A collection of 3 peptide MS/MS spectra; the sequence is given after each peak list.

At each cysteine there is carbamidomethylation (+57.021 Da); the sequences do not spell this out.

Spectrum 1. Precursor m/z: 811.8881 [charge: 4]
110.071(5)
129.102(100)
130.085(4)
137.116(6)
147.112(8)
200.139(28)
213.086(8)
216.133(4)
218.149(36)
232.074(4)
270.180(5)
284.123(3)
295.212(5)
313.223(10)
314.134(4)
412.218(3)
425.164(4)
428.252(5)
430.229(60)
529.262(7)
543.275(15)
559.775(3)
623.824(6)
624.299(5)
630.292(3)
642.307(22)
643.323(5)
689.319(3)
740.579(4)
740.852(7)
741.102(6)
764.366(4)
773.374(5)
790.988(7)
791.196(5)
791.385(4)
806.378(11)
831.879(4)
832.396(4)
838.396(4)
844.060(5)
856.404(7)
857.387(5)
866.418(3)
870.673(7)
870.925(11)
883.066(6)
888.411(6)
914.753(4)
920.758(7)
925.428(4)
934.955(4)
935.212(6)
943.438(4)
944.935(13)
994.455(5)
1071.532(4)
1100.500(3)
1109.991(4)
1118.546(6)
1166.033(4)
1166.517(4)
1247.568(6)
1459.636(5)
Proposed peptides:
#1 ERAKIDDPTDSKPEDWDKPEHIPDPDAK: 90%
Interpreted peaks: 110.071 (immonium H); 129.102 (y1-H2O); 130.085 (y1-NH3); 147.112 (y1); 200.139 (y2-H2O); 218.149 (y2); 284.123 (int. PDA); 313.223 (int. AKI); 314.134 (int. DPT); 412.218 (y4-H2O); 425.164 (int. PDPD); 428.252 (int. AKID); 430.229 (y4); 529.262 (int. PTDSK); 559.775 (y10^2); 623.824 (y11^2); 624.299 (y6-H2O); 630.292 (y16^3); 642.307 (y6); 689.319 (int. PEHIPD); 806.378 (y21^3); 883.066 (y23^3); 920.758 (y24^3); 944.935 (y16^2); 1118.546 (y10)

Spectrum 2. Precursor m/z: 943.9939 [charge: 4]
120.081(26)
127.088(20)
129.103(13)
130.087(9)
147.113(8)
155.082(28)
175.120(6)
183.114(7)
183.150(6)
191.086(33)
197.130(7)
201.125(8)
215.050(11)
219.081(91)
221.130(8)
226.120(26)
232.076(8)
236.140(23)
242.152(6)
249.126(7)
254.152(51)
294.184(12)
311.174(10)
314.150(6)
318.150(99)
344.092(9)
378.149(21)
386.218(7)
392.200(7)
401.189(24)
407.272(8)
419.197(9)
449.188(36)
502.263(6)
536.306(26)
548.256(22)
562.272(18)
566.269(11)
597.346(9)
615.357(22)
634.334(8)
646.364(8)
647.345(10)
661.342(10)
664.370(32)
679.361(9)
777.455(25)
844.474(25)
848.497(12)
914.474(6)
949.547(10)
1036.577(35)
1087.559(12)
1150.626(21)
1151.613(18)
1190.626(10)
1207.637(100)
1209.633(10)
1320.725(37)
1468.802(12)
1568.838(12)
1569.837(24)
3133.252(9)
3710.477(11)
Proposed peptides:
#1 [Carbamyl]-PNNVKTAVCDIPPRGLKMAVTFIGNSTAIQELFK: 90%
Interpreted peaks: 120.081 (immonium F); 129.103 (y1-H2O); 130.087 (y1-NH3); 147.113 (y1); 294.184 (y2); 407.272 (y3); 536.306 (y4); 646.364 (y5-H2O); 647.345 (y5-NH3); 664.370 (y5); 679.361 (b6-H2O); 777.455 (y6); 848.497 (y7); 949.547 (y8); 1036.577 (y9); 1150.626 (y10); 1190.626 (y11-NH3); 1207.637 (y11); 1209.633 (b33^3); 1320.725 (y12); 1568.838 (y14)

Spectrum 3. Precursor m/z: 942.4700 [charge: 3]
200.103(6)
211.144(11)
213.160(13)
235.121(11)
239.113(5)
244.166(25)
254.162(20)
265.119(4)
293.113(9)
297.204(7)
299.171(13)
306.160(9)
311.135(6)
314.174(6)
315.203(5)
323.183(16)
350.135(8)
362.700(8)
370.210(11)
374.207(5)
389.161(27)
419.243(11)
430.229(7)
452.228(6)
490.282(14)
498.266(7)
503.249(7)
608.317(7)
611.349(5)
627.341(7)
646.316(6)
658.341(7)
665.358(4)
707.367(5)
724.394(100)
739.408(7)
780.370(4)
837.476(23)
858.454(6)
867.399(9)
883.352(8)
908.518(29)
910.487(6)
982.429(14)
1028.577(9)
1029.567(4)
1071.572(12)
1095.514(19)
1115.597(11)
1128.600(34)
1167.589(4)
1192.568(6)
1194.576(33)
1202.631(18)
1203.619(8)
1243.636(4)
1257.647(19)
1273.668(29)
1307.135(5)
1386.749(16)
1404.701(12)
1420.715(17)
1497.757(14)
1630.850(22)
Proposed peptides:
#1 VLDSGDGVTHNVPIYEGYALPHAIMR at M+1: 85%
Interpreted peaks: 211.144 (int. PI); 213.160 (b2); 235.121 (int. PH); 239.113 (int. TH); 265.119 (int. YE-CO); 293.113 (int. YE); 306.160 (y2); 314.174 (y5^2); 350.135 (int. YEG); 362.700 (y6^2); 374.207 (int. PIY); 419.243 (y3); 452.228 (int. VTHN); 490.282 (y4); 503.249 (int. PIYE); 627.341 (y5); 646.316 (b13^2); 707.367 (y6-NH3); 724.394 (y6); 837.476 (y7); 908.518 (y8); 1071.572 (y9); 1095.514 (b11); 1128.600 (y10); 1194.576 (b12); 1257.647 (y11); 1404.701 (b14); 1420.715 (y12); 1630.850 (y14)

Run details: The biological source of the sample is Homo sapiens. Peptide fragmentation: HCD.